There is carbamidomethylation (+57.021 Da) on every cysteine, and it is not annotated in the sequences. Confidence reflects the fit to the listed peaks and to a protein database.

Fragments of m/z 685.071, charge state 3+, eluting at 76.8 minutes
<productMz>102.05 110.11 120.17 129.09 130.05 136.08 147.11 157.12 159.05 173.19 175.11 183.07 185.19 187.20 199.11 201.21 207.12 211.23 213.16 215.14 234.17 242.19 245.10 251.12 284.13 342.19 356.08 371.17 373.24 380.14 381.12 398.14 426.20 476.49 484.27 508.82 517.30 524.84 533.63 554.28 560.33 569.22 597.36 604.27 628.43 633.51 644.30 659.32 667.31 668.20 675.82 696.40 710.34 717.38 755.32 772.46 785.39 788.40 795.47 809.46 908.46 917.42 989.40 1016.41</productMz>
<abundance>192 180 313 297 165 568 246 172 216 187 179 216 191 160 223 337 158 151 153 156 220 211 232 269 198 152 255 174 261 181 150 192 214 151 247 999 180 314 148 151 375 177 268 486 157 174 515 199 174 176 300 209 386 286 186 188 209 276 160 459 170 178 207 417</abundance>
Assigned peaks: [(129.09, "y1-H2O"), (147.11, "y1"), (234.17, "y2"), (242.19, "b2"), (371.17, "b3"), (484.27, "b4"), (508.82, "y9²⁺"), (597.36, "b5"), (644.30, "y6"), (696.40, "b12-H2O²⁺"), (710.34, "b6"), (772.46, "y7"), (785.39, "y14²⁺"), (809.46, "b7"), (1016.41, "y9")]
Matches:
1) LKEILIVVEPM(+15.99)QPLSISK (confidence 0.99)
Mods: oxidation on M11
Molecular formula: C94H165N21O27S
Calculated mass: 2052.1905 Da
Explained intensity: 32%
Bond coverage: 11 of 17
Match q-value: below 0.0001
Protein match: Uncharacterized protein (SPN3US_0213, G5DEV6)
Location: 162-179
Observed mass: 2052.191 Da
Order taken from the database: L1-K2, V8-E9, P10-M11, P13-I16

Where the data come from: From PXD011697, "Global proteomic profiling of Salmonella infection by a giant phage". The origin of the sample is Salmonella phage SPN3US. Sample conditions: material: cells; medium: M9CA medium with glucose. Proteolysis was carried out with trypsin. The mass spectrometer used for acquisition was Orbitrap Fusion Lumos. Fragments were measured at unit resolution, so match them within 0.5 m/z.